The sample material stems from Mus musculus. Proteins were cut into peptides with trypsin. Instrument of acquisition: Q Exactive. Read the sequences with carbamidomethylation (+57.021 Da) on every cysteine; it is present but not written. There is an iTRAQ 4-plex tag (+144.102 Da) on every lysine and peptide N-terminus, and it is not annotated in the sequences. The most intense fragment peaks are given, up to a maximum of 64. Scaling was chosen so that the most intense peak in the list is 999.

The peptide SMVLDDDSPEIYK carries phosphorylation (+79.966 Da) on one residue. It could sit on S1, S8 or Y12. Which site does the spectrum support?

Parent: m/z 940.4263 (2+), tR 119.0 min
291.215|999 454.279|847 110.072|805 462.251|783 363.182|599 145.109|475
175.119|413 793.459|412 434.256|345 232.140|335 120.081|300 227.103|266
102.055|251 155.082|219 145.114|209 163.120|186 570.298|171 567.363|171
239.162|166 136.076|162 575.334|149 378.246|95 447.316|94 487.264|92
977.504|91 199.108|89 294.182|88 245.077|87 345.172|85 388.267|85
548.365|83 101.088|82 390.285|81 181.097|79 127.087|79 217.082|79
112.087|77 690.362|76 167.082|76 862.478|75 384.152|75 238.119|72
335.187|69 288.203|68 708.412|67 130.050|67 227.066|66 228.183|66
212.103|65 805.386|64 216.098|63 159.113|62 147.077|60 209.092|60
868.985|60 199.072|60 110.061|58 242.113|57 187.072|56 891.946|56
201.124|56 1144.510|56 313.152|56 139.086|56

The site is S8: SMVLDDDS[+79.9663]PEIYK. On the basis of y2 at 454.279, y3 at 567.363 and y5 at 793.459, the site that fits is S8, not Y12. What is seen for b1 at 232.140, b2 at 363.182 and b3 at 462.251 fits S8 and does not fit S1.

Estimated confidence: 90%
Identified fragments: y1 (291.215), y2 (454.279), b3 (462.251), b2 (363.182), intact tag (145.109), y5 (793.459), a3 (434.256), b1 (232.140), int(PE) (227.103), imm(E) (102.055), y3 (567.363), imm(Y) (136.076), b4 (575.334), y7-H3PO4 (977.504), int(PE-CO) (199.108), b2-H2O (345.172), b5 (690.362), y6-H3PO4 (862.478), a2 (335.187), b6 (805.386), int(PE-H2O) (209.092)